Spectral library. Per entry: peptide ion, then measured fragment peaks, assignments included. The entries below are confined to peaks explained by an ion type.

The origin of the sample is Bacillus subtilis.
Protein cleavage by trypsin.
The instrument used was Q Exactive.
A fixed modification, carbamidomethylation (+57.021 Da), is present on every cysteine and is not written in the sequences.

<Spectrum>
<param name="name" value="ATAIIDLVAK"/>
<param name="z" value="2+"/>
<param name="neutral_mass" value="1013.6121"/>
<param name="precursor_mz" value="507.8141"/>
<Mz>129.102 130.086 145.096 147.113 155.082 157.134 173.092 185.127 200.140 218.151 226.117 244.130 317.217 328.185 399.225 430.303 441.269 455.285 545.332 658.407 771.498 842.523</Mz>
<relInt>286 234 669 237 669 440 575 101 55 290 662 196 200 96 117 60 58 73 361 1000 472 603</relInt>
<annotation>"y1-H2O+" "y1-NH3+" "a2+" "y1+" "b2-H2O+" "int. AI-CO" "b2+" "int. AI" "y2-H2O+" "y2+" "b3-H2O+" "b3+" "y3+" "int. DLV" "int. DLVA" "y4+" "int. IDLV" "int. IIDL" "y5+" "y6+" "y7+" "y8+"</annotation>
</Spectrum>
Confidence: 99%

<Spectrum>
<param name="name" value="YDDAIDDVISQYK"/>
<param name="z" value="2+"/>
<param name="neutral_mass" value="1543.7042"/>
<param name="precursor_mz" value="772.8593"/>
<Mz>129.102 130.086 136.075 147.113 159.076 183.113 187.071 201.123 216.096 231.060 251.103 279.096 300.156 302.099 310.175 329.180 330.128 394.122 420.221 437.165 438.234 443.210 447.148 465.164 525.269 638.353 737.417 852.449 967.472 1080.556 1266.623 1381.643</Mz>
<relInt>101 70 1000 142 30 20 34 38 31 24 165 263 75 156 140 31 38 725 34 92 70 95 27 327 376 200 113 145 736 288 129 70</relInt>
<annotation>"y1-H2O+" "y1-NH3+" "imm Y" "y1+" "int. DA-CO" "int. IS-H2O" "int. DA" "int. IS" "int. SQ" "int. DD" "a2+" "b2+" "int. DAI" "int. DDA" "y2+" "int. ISQ" "int. DDV" "b3+" "y3-H2O+" "a4+" "y3+" "int. IDDV" "b4-H2O+" "b4+" "y4+" "y5+" "y6+" "y7+" "y8+" "y9+" "y11+" "y12+"</annotation>
</Spectrum>
Confidence: 99%

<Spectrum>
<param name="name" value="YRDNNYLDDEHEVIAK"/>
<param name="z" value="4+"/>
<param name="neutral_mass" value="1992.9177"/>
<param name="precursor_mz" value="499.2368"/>
<Mz>102.055 110.072 129.102 130.086 136.075 147.113 185.127 200.139 201.123 218.147 229.116 230.077 231.060 267.108 303.147 320.169 323.631 331.235 332.146 348.709 404.220 405.170 413.225 430.302 435.195 470.742 495.220 528.250 549.243 559.341 584.797 646.250 663.285 666.327 696.400 809.314 826.341 1055.489</Mz>
<relInt>55 69 314 194 1000 285 19 61 65 209 54 14 50 21 49 21 25 67 57 67 79 20 58 24 21 96 22 485 97 56 220 113 455 19 87 77 104 49</relInt>
<annotation>"imm E" "imm H" "y1-H2O+" "y1-NH3+" "imm Y" "y1+" "int. IA" "y2-H2O+" "y2-NH3+" "y2+" "int. LD" "int. DN" "int. DD" "int. EH" "b2-NH3+" "b2+" "b5-NH3++" "y3+" "b5++" "y6++" "y7-H2O++" "b6-NH3++" "y7++" "y4+" "b3+" "y8++" "int. EHEV" "y9++" "b4+" "y5+" "y10++" "b5-NH3+" "b5+" "y11++" "y6+" "b6-NH3+" "b6+" "y9+"</annotation>
</Spectrum>
Confidence: 99%

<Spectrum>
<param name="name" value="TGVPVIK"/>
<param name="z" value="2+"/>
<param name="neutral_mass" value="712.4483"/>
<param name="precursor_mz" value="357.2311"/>
<Mz>129.102 130.086 131.081 141.065 147.113 159.075 169.132 197.128 228.663 240.134 242.187 254.150 258.143 260.197 296.195 310.213 353.218 359.264 438.303 454.263 456.318 555.383 612.406</Mz>
<relInt>260 109 137 12 205 612 151 467 94 49 58 42 104 456 17 207 21 55 21 13 1000 133 324</relInt>
<annotation>"y1-H2O+" "y1-NH3+" "a2+" "b2-H2O+" "y1+" "b2+" "int. VP-CO" "int. VP" "y4++" "b3-H2O+" "y2-H2O+" "int. GVP" "b3+" "y2+" "int. VPV" "int. PVI" "int. GVPV" "y3+" "y4-H2O+" "b5+" "y4+" "y5+" "y6+"</annotation>
</Spectrum>
Confidence: 99%

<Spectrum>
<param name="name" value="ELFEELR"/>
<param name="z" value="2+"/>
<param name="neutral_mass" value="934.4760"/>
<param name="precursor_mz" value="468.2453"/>
<Mz>102.055 120.081 158.093 175.118 215.138 225.123 233.163 243.135 249.122 261.160 271.175 277.117 288.203 338.176 347.182 399.233 406.162 417.247 528.274 546.286 693.359 806.440</Mz>
<relInt>88 1000 23 231 511 85 12 97 88 14 15 119 255 48 111 45 20 284 103 540 629 23</relInt>
<annotation>"a1+" "imm F" "y1-NH3+" "y1+" "a2+" "b2-H2O+" "int. LF-CO" "b2+" "int. FE-CO" "int. LF" "y2-NH3+" "int. FE" "y2+" "y5-H2O++" "y5++" "y3-H2O+" "int. FEE" "y3+" "y4-H2O+" "y4+" "y5+" "y6+"</annotation>
</Spectrum>
Confidence: 99%

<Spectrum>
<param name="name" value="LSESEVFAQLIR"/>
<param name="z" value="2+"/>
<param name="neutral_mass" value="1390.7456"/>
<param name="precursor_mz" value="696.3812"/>
<Mz>102.055 120.081 158.093 173.128 175.118 183.113 189.087 199.069 201.124 217.082 229.116 286.103 288.203 304.116 312.155 316.148 328.112 330.168 346.123 399.187 401.284 417.198 433.153 528.228 529.347 546.237 600.384 627.293 747.455 846.523 975.547 1062.588 1191.655 1278.662</Mz>
<relInt>279 396 25 219 270 251 47 123 295 247 40 56 121 54 207 43 95 42 31 32 100 39 33 28 133 49 432 29 1000 553 289 594 297 149</relInt>
<annotation>"imm E" "imm F" "y1-NH3+" "a2+" "y1+" "b2-H2O+" "int. SE-CO" "int. SE-H2O" "b2+" "int. SE" "int. EV" "int. SES-H2O" "y2+" "int. SES" "b3-H2O+" "int. SEV" "int. ESE-H2O" "b3+" "int. ESE" "b4-H2O+" "y3+" "b4+" "int. SESE" "b5-H2O+" "y4+" "b5+" "y5+" "b6-H2O+" "y6+" "y7+" "y8+" "y9+" "y10+" "y11+"</annotation>
</Spectrum>
Confidence: 99%